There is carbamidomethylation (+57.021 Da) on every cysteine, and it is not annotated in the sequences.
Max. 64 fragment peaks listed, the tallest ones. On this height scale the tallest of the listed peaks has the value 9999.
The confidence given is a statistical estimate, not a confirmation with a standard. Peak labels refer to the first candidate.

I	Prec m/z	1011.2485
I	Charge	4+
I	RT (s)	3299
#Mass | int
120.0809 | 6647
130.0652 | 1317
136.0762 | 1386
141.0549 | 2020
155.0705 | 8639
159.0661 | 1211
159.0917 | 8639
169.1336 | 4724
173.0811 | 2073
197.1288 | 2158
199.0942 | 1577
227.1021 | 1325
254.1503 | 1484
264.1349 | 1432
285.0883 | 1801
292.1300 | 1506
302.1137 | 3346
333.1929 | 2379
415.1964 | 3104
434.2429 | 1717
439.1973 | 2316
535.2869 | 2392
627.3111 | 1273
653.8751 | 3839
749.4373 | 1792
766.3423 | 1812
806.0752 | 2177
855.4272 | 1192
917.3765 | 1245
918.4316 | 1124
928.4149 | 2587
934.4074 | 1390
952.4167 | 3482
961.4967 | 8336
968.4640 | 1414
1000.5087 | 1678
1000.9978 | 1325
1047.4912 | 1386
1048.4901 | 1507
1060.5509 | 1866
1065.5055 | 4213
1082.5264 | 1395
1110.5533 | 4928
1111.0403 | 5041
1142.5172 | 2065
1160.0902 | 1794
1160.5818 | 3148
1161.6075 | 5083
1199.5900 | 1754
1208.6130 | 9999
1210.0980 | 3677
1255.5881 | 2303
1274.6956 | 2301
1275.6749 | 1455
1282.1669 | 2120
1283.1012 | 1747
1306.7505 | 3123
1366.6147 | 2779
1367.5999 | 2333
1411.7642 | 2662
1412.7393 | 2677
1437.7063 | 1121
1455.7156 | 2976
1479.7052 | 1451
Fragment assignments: 333.1929 = y2 | 434.2429 = y3 | 535.2869 = y4 | 961.4967 = y8 | 1060.5509 = y9 | 1161.6075 = y10 | 1274.6956 = y11 | 1411.7642 = y12 | 1000.5087 = y18^2 | 1110.5533 = y20^2 | 1160.0902 = y21^2 | 1208.6130 = y22^2 | 806.0752 = y22^3 | 292.1300 = b2 | 439.1973 = b3 | 766.3423 = b6 | 952.4167 = b7 | 1065.5055 = b8 | 1366.6147 = b10 | 1479.7052 = b11 | 855.4272 = y15-NH3^2 | 1199.5900 = y22-H2O^2 | 934.4074 = b7-H2O | 1047.4912 = b8-H2O | 1048.4901 = b8-NH3 | 264.1349 = a2 | 169.1336 = int. PV-CO | 197.1288 = int. PV | 227.1021 = int. PE | 254.1503 = int. PVG | 302.1137 = int. WD | 415.1964 = int. LWD | 627.3111 = int. PETWL | 120.0809 = immonium F | 136.0762 = immonium Y | 159.0917 = immonium W | 1160.5818 = y21^2 13C
Candidate peptides:
* QYFPETWLWDLFPVGYSGEESVHITVPDTITTWK | 0.99
PTMs: none
Molecular formula: C193H269N41O55
Calculated mass: 4040.9513 Da
Error: +3.4 ppm
Share of listed intensity explained: 63%
Protein match: Alpha-2-macroglobulin like 1 (A2ML1, F1MB32)
Residues: 735-768
Protein's organism: Bos taurus
Precursor neutral mass: 4040.965 Da
Order not shown by the fragments: Q1-Y2, P4-T6, W9-D10, G15-Y16, S17-V22, P27-I30, W33-K34

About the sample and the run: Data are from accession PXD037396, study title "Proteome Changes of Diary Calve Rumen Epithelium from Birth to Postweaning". The specimen is from Bos taurus. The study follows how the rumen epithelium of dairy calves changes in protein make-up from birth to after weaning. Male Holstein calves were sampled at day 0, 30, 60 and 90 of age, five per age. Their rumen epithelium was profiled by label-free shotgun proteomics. Conditions of this sample: strain: Holstein; material: rumen epithelium. Cleaved with trypsin. Spectra were acquired by HCD fragmentation; the instrument was Q Exactive HF.